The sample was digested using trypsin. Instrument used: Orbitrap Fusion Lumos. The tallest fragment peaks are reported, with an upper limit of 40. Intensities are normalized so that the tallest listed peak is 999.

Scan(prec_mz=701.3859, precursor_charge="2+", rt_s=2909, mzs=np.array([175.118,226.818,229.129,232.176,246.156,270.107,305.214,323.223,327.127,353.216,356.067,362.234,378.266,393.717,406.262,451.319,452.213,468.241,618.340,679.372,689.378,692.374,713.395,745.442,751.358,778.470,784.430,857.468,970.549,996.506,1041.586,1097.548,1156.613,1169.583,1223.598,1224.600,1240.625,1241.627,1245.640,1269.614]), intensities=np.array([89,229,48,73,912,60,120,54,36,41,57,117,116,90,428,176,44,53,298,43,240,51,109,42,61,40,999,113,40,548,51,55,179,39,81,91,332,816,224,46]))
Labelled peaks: 175.118 y1 +R | 246.156 y2 +A | 713.395 y7 | 784.430 y8 +A | 996.506 y10 +PD | 406.262 b1 +(+304.21)-T | 618.340 b3 +PD | 689.378 b4 +A | 857.468 b6 +PA | 970.549 b7 +L | 1041.586 b8 +A | 1156.613 b9 +D | 229.129 y2-NH3 | 378.266 a1 | 692.374 precursor-H2O(2+) | 353.216 internal APAL | 452.213 internal PDAPA | 468.241 internal PALAD | 305.214 cleaved tag
Best hit: (+304.21)-TPDAPALADAR, confident, 99%
Formula: C54[13C]7H101N15[15N]2O20
Theoretical neutral mass: 1400.7584 Da
Precursor mass error: -0.8 ppm
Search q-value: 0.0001